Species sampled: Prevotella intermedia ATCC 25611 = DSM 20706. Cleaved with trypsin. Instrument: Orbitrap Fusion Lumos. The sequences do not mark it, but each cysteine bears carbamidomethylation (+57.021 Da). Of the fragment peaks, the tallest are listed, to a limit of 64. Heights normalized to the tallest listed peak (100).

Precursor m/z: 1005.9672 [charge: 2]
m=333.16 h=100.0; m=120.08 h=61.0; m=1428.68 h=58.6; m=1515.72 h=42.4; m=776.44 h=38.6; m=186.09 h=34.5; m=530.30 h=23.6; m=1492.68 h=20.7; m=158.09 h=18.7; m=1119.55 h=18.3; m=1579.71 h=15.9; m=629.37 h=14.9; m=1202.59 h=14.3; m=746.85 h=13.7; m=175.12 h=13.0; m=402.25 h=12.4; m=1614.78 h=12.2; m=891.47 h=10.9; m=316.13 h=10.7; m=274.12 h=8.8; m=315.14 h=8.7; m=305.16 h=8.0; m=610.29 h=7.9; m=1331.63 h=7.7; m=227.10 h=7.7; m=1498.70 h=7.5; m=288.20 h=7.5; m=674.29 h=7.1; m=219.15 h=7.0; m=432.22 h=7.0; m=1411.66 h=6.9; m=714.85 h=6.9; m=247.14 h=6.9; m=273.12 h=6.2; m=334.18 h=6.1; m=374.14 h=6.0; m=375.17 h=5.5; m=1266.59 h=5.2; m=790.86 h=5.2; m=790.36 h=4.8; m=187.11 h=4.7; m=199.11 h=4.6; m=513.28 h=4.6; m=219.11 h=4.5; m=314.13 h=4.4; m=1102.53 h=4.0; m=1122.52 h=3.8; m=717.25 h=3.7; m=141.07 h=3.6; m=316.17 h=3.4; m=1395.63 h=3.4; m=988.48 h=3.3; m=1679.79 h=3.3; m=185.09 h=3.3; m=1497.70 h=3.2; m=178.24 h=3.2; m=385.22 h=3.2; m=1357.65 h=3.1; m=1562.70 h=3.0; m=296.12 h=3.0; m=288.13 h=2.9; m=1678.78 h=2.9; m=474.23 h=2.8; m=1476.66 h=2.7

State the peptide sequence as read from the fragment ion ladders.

Precursor at m/z 1005.9672 and 2+, hence neutral mass 2009.920 Da.

y ladder, read from the C-terminal end, beginning with water plus a proton (19.018):
y1 175.12: +156.10 = R
y2 288.20: +113.08 = L/I
y3 402.25: +114.05 = N
y4 530.30: +128.05 = Q
y5 629.37: +99.07 = V
y6 776.44: +147.07 = F
y7 891.47: +115.03 = D
y9 1119.55: +228.08 = tentatively M + P, or N + N, order unknown
y10 1266.59: +147.04 = M(+15.99)
y11 1395.63: +129.04 = E
y12 1492.68: +97.05 = P
y13 1579.71: +87.03 = S
y14 1678.78: +99.07 = V
Last y -> MH+ (whole peptide): 332.15 = unidentified residues

b series, N-terminal end first, starting from the mass of a proton (1.007):
b2 186.09: +185.08 = tentatively A + N, or G + Q, order unknown
b3 333.16: +147.07 = F
b4 432.22: +99.06 = V

Sequence with mass gaps: [gap 185.08]FVSPEM[Oxidation][gap 228.08]DFVQNLR. Any L could be I.

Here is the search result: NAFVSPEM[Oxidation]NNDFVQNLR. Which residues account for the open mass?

- NA: calculated 185.080, observed 185.08
- NN: calculated 228.086, observed 228.08
Peptide mass: 2009.927 Da (calculated).

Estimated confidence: confident
Peak identities: 175.12 (y1 +R); 288.20 (y2 +L); 402.25 (y3 +N); 530.30 (y4 +Q); 629.37 (y5 +V); 776.44 (y6 +F); 891.47 (y7 +D); 1119.55 (y9 +NN); 1266.59 (y10 +M[Oxidation]); 1395.63 (y11 +E); 1492.68 (y12 +P); 746.85 (y12 2+); 1579.71 (y13 +S); 790.36 (y13 2+); 1678.78 (y14 +V); 186.09 (b2 +NA); 333.16 (b3 +F); 432.22 (b4 +V); 385.22 (y3-NH3); 513.28 (y4-NH3); 988.48 (y8-NH3); 1102.53 (y9-NH3); 1202.59 (y10-CH4SO); 1331.63 (y11-CH4SO); 1428.68 (y12-CH4SO); 714.85 (y12-CH4SO 2+); 1515.72 (y13-CH4SO); 1562.70 (y13-NH3); 1614.78 (y14-CH4SO); 315.14 (b3-H2O); 316.13 (b3-NH3); 158.09 (a2); 305.16 (a3); 185.09 (int(SP)); 187.11 (int(VS)); 199.11 (int(PE-CO)); 219.11 (int(AF)); 219.15 (int(FV-CO)); 227.10 (int(PE)); 247.14 (int(FV)); 296.12 (int(SPE-H2O)); 314.13 (int(SPE)); 316.17 (int(FVS-H2O)); 334.18 (int(FVS)); 374.14 (int(PEM[Oxidation])); 717.25 (int(PEM[Oxidation]NND)); 120.08 (immonium F); 790.86 (y13 2+ 13C); 1679.79 (y14 13C)